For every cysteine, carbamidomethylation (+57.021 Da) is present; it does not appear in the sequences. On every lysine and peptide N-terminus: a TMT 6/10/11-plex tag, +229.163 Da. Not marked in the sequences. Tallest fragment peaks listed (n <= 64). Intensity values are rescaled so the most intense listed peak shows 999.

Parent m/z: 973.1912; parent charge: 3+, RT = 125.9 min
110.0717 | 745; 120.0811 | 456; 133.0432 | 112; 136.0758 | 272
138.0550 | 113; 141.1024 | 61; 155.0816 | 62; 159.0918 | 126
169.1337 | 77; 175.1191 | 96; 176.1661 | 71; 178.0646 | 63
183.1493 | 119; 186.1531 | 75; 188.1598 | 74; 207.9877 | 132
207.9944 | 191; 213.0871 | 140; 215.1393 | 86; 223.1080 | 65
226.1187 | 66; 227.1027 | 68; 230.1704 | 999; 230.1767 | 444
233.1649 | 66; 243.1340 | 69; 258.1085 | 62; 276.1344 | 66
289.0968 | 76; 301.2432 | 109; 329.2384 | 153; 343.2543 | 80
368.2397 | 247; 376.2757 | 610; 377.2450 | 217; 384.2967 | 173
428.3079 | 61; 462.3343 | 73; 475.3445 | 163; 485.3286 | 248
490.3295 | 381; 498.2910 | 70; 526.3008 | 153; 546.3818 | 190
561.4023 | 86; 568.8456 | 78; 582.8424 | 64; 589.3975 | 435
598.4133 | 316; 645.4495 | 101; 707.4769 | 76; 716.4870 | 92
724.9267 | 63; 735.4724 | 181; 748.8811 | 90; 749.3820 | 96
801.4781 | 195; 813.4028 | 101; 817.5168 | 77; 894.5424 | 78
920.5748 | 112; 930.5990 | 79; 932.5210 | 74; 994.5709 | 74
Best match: VVGIHMQGLGCDEMLQGFAVAVK
Estimated confidence: 0.99
Also possible: none in contention
Formula: C123[13C]8H215N31[15N]2O35S3; Theoretical neutral mass: 2916.5430 Da; Precursor error: +3.0 ppm; Share of listed intensity explained: 54%; Protein match: Glutathione reductase, mitochondrial (GSR, P00390); Protein positions: 474-496; Taxon: Homo sapiens; Precursor neutral mass: 2916.552 Da; Order taken from the database: M6-Q7, G10-D12, M14-Q16, G17-F18
Identified fragments: 110.0717 (Imm-H), 120.0811 (Imm-F), 133.0432 (Imm-C(cam)), 230.1704 (cleaved tag), 276.1344 (internal GFA), 301.2432 (a1), 329.2384 (b1), 368.2397 (b5^2), 376.2757 (y1), 428.3079 (b2), 475.3445 (y2), 485.3286 (b3), 526.3008 (b8^2), 546.3818 (y3), 582.8424 (b9^2), 598.4133 (b4), 645.4495 (y4), 707.4769 (a5), 716.4870 (y5), 735.4724 (b5), 748.8811 (b12^2), 749.3820 (b12^2 isotope), 813.4028 (b13^2), 920.5748 (y7), 994.5709 (b7)

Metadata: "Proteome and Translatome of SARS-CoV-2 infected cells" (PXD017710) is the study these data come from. The analysed material came from Homo sapiens. Sample conditions: run type: fraction series; material: cells; fraction: 7. The proteins were cleaved with trypsin. Data were collected with HCD fragmentation on Q Exactive HF.